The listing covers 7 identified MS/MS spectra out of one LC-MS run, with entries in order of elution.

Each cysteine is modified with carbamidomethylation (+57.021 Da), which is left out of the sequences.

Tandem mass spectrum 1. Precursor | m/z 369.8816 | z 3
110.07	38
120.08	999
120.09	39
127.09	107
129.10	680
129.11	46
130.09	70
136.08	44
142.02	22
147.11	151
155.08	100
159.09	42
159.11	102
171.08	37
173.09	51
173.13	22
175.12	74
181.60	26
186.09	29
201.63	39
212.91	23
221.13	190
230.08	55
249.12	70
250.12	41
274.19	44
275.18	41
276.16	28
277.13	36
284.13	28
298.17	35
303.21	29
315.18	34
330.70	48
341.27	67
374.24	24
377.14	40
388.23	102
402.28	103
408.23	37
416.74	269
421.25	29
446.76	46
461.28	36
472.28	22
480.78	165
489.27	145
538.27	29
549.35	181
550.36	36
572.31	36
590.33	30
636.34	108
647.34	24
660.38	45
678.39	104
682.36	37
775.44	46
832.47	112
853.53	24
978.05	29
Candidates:
#1 FKGPEFVRK | confident
Formula: C53H82N14O12
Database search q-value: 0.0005
Stretches of unproven order: none
Assignments: [(147.11, "y1"), (303.21, "y2"), (402.28, "y3"), (549.35, "y4"), (275.18, "y4(2+)"), (678.39, "y5"), (775.44, "y6"), (388.23, "y6(2+)"), (832.47, "y7"), (416.74, "y7(2+)"), (480.78, "y8(2+)"), (129.10, "y1-H2O"), (130.09, "y1-NH3"), (660.38, "y5-H2O"), (330.70, "y5-H2O(2+)"), (408.23, "y7-NH3(2+)"), (472.28, "y8-NH3(2+)"), (315.18, "b3-H2O"), (127.09, "int(GP-CO)"), (155.08, "int(GP)"), (284.13, "int(GPE)"), (120.08, "imm F"), (129.11, "imm R")]

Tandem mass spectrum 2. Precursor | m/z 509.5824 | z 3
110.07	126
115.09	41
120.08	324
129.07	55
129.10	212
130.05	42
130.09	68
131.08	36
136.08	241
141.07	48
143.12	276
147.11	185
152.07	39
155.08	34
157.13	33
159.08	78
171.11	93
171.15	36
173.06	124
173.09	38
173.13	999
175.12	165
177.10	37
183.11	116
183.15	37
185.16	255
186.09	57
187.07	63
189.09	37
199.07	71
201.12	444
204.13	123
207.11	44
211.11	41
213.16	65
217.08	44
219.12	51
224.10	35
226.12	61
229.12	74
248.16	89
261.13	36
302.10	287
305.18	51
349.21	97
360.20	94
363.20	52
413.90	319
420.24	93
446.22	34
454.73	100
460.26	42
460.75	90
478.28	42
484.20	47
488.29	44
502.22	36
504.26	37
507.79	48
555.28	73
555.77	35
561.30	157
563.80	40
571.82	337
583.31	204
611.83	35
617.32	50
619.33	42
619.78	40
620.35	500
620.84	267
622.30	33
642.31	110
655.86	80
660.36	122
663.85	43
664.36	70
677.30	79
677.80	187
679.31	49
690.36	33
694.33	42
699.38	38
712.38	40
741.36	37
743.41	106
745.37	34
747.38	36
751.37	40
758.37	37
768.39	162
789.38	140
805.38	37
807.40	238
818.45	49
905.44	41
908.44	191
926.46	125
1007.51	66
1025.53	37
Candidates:
#1 SLDGEVGTGQYATTK | confident
Formula: C64H103N17O26
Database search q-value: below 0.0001
Stretches of unproven order: S1-L2, D3-E5, G7-T8, G9-Q10
Assignments: [(147.11, "y1"), (248.16, "y2"), (349.21, "y3"), (420.24, "y4"), (583.31, "y5"), (768.39, "y7"), (926.46, "y9"), (1025.53, "y10"), (201.12, "b2"), (502.22, "b5"), (129.10, "y1-H2O"), (130.09, "y1-NH3"), (751.37, "y7-NH3"), (908.44, "y9-H2O"), (454.73, "y9-H2O(2+)"), (1007.51, "y10-H2O"), (504.26, "y10-H2O(2+)"), (183.11, "b2-H2O"), (484.20, "b5-H2O"), (173.13, "a2"), (302.10, "int(DGE)"), (136.08, "imm Y")]

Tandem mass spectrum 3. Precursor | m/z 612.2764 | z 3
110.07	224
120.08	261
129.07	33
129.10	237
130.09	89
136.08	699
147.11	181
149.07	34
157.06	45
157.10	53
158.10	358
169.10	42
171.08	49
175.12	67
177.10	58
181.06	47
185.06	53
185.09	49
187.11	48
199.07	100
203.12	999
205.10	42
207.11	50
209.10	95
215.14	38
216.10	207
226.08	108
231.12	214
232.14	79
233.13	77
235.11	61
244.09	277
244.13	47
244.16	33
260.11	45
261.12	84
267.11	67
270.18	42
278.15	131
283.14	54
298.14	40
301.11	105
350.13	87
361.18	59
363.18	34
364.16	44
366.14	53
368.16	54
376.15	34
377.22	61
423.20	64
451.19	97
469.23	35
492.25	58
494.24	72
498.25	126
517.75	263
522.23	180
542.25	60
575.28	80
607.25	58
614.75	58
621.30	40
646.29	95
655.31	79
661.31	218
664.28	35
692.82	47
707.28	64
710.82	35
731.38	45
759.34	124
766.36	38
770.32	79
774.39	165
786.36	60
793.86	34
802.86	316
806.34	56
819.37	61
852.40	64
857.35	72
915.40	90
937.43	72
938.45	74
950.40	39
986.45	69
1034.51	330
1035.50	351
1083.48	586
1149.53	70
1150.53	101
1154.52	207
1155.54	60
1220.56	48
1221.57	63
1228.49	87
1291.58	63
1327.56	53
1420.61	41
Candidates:
#1 MVSPEHAPAEMYDVMK | confident
Formula: C79H123N19O25S3
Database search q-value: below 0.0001
Stretches of unproven order: P8-A9
Assignments: [(147.11, "y1"), (278.15, "y2"), (377.22, "y3"), (492.25, "y4"), (655.31, "y5"), (786.36, "y6"), (915.40, "y7"), (1083.48, "y9"), (542.25, "y9(2+)"), (1154.52, "y10"), (1291.58, "y11"), (646.29, "y11(2+)"), (1420.61, "y12"), (710.82, "y12(2+)"), (759.34, "y13(2+)"), (802.86, "y14(2+)"), (852.40, "y15(2+)"), (231.12, "b2"), (129.10, "y1-H2O"), (130.09, "y1-NH3"), (261.12, "y2-NH3"), (793.86, "y14-H2O(2+)"), (203.12, "a2"), (157.10, "int(SP-CO)"), (169.10, "int(AP)"), (185.09, "int(SP)"), (187.11, "int(VS)"), (209.10, "int(HA)"), (267.11, "int(EH)"), (298.14, "int(PAE)"), (364.16, "int(PEH)"), (451.19, "int(SPEH)"), (110.07, "imm H"), (136.08, "imm Y")]

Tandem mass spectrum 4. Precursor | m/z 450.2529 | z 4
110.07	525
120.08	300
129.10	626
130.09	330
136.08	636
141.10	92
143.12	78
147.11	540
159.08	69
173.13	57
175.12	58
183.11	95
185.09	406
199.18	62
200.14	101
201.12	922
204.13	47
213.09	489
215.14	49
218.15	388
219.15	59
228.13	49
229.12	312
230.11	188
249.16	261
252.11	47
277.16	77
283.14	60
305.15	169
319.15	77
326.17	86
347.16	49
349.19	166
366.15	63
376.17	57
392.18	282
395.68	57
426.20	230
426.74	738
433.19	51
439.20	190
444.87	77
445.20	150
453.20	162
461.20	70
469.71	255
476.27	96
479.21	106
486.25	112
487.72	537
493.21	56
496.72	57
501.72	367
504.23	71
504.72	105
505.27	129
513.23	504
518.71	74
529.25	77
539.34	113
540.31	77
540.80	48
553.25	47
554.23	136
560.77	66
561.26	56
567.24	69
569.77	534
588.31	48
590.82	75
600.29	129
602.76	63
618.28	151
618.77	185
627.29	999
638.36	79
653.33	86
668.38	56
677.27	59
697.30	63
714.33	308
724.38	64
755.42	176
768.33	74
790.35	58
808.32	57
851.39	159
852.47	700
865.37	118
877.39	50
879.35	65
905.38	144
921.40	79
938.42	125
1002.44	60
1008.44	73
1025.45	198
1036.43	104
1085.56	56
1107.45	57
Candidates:
#1 DLYILTGAVPSEHRVK | confident
Formula: C81H132N22O24
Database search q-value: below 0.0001
Stretches of unproven order: D1-L2, T6-A8, H13-V15
Assignments: [(147.11, "y1"), (539.34, "y4"), (668.38, "y5"), (755.42, "y6"), (852.47, "y7"), (426.74, "y7(2+)"), (476.27, "y8(2+)"), (590.82, "y11(2+)"), (229.12, "b2"), (392.18, "b3"), (505.27, "b4"), (129.10, "y1-H2O"), (130.09, "y1-NH3"), (638.36, "y12-H2O(2+)"), (201.12, "a2"), (228.13, "int(GAV)"), (230.11, "int(TGA)"), (110.07, "imm H"), (136.08, "imm Y")]

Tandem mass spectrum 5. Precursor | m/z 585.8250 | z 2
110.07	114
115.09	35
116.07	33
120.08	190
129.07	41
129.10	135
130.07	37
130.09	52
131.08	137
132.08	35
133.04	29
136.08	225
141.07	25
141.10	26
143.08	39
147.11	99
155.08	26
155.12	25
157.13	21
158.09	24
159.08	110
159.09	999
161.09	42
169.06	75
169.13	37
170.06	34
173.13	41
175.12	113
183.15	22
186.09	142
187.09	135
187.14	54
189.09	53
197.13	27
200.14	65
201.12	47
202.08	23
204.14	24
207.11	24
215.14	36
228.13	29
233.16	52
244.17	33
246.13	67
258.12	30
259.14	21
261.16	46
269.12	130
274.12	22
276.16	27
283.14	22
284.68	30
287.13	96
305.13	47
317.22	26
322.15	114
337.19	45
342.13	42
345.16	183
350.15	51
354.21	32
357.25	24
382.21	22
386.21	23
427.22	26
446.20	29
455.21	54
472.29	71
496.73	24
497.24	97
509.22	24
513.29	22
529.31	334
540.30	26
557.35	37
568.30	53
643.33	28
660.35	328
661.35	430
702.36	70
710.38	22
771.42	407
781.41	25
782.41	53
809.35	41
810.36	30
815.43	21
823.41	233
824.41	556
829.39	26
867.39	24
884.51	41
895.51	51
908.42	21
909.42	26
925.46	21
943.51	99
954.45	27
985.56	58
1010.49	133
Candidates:
#1 GQTIPEDILGK | fairly confident
Formula: C51H87N13O18
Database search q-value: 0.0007
Stretches of unproven order: G1-Q2, P5-I8
Assignments: [(147.11, "y1"), (204.14, "y2"), (317.22, "y3"), (771.42, "y7"), (386.21, "y7(2+)"), (884.51, "y8"), (985.56, "y9"), (186.09, "b2"), (287.13, "b3"), (129.10, "y1-H2O"), (130.09, "y1-NH3"), (169.06, "b2-NH3"), (269.12, "b3-H2O"), (382.21, "b4-H2O"), (158.09, "a2"), (259.14, "a3")]
Probable second peptide in the scan: SAWYMGPVTR, charge 2, m/z 584.28; its peaks: b2 159.08, y1 175.12, y2 276.16, b3 345.16, y4 472.29, y5 529.31, y6 660.35, y7 823.41

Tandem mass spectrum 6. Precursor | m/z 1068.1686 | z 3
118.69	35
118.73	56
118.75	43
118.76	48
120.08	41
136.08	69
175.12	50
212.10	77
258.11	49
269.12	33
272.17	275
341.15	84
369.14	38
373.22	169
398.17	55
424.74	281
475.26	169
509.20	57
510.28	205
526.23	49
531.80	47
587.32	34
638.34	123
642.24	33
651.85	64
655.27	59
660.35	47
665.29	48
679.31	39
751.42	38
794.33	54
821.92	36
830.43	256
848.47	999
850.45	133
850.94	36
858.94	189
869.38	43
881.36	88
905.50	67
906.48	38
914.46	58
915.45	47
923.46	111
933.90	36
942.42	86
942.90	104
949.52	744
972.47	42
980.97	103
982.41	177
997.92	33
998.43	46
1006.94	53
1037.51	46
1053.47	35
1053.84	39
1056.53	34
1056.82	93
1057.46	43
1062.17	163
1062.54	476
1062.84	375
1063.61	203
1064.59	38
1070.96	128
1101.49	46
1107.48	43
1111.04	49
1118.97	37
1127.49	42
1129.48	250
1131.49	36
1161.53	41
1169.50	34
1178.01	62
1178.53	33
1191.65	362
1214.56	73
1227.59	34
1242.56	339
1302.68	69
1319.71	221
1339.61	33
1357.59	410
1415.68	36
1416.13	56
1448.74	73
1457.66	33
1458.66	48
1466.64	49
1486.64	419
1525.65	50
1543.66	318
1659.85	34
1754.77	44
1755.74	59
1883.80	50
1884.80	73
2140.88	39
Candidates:
#1 YSEERESTFLDEGPNEQEITPLQHTPR | confident
Formula: C137H208N38O51
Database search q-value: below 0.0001
Stretches of unproven order: Y1-R5, P14-N15
Assignments: [(175.12, "y1"), (272.17, "y2"), (373.22, "y3"), (510.28, "y4"), (638.34, "y5"), (751.42, "y6"), (848.47, "y7"), (424.74, "y7(2+)"), (949.52, "y8"), (475.26, "y8(2+)"), (531.80, "y9(2+)"), (1191.65, "y10"), (1319.71, "y11"), (660.35, "y11(2+)"), (1448.74, "y12"), (1659.85, "y14"), (830.43, "y14(2+)"), (858.94, "y15(2+)"), (923.46, "y16(2+)"), (980.97, "y17(2+)"), (1037.51, "y18(2+)"), (1111.04, "y19(2+)"), (665.29, "b5"), (794.33, "b6"), (881.36, "b7"), (982.41, "b8"), (1129.48, "b9"), (1242.56, "b10"), (1357.59, "b11"), (679.31, "b11(2+)"), (1486.64, "b12"), (1543.66, "b13"), (1754.77, "b15"), (1883.80, "b16"), (942.42, "b16(2+)"), (2140.88, "b18"), (1070.96, "b18(2+)"), (1127.49, "b19(2+)"), (1178.01, "b20(2+)"), (587.32, "y10-H2O(2+)"), (1302.68, "y11-NH3"), (651.85, "y11-NH3(2+)"), (821.92, "y14-NH3(2+)"), (914.46, "y16-H2O(2+)"), (972.47, "y17-NH3(2+)"), (1525.65, "b13-H2O"), (869.38, "b15-NH3(2+)"), (933.90, "b16-NH3(2+)"), (997.92, "b17-NH3(2+)"), (1118.97, "b19-NH3(2+)"), (1169.50, "b20-NH3(2+)"), (1457.66, "b25-NH3(2+)"), (1101.49, "a9"), (1062.17, "precursor-H2O(3+)"), (212.10, "int(PN)"), (258.11, "int(EQ)"), (269.12, "int(GPN)"), (341.15, "int(PNE)"), (398.17, "int(EGPN)"), (120.08, "imm F"), (136.08, "imm Y"), (998.43, "b17-NH3(2+) iso1"), (1884.80, "b16 iso1")]

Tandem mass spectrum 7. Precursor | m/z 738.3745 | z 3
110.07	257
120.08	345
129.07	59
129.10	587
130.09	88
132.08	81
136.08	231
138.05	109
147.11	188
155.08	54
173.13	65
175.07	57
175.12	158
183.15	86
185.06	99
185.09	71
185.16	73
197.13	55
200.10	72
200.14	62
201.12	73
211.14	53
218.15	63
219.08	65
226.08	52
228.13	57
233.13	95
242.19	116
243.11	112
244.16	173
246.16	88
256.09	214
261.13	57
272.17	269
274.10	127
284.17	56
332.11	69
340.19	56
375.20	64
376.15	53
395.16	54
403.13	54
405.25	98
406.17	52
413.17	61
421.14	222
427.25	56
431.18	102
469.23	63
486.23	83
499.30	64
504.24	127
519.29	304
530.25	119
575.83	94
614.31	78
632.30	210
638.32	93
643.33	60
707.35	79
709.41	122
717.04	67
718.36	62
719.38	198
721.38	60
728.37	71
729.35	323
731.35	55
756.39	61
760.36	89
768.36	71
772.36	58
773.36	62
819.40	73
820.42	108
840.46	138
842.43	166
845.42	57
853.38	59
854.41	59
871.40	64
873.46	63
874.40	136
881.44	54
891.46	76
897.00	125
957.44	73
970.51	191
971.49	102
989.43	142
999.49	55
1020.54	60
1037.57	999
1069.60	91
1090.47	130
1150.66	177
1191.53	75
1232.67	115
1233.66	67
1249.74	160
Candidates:
#1 DSAM(+15.99)IDDTVVIPSHQVSALAK | fairly confident
Formula: C94H157N25O34S
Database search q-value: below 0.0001
Stretches of unproven order: D1-A3, D6-V9, P12-S13, H14-L19
Assignments: [(147.11, "y1"), (218.15, "y2"), (427.25, "y8(2+)"), (1037.57, "y10"), (519.29, "y10(2+)"), (1150.66, "y11"), (575.83, "y11(2+)"), (1249.74, "y12"), (840.46, "y16(2+)"), (897.00, "y17(2+)"), (970.51, "y18(2+)"), (274.10, "b3"), (421.14, "b4"), (129.10, "y1-H2O"), (130.09, "y1-NH3"), (200.14, "y2-H2O"), (201.12, "y2-NH3"), (1020.54, "y10-NH3"), (185.06, "b2-H2O"), (256.09, "b3-H2O"), (403.13, "b4-H2O"), (854.41, "b16-NH3(2+)"), (175.07, "a2"), (717.04, "precursor-CH4SO(3+)"), (332.11, "int(DDT)"), (376.15, "int(M(+15.99)ID)"), (431.18, "int(DDTV)"), (110.07, "imm H")]
Probable second peptide in the scan: LKYPLEEFTTDNQQEEAR, charge 3, m/z 737.69; its peaks: y1 175.12, b2 242.19, y2 246.16, y3 375.20, b3 405.25, y4 504.24, y5 632.30, y6 760.36, y7 874.40, y8 989.43, y9 1090.47, y10 1191.53

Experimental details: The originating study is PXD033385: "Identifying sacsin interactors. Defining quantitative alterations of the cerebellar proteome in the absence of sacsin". The study's record names Homo sapiens and Mus musculus. Conditions of this sample: strain: C57BL/6; material: cerebellum; genotype: Sacs knockout; extract: whole tissue lysate (8 M urea); method: Orbitrap Exploris 480. Digested with trypsin. Fragmentation: HCD.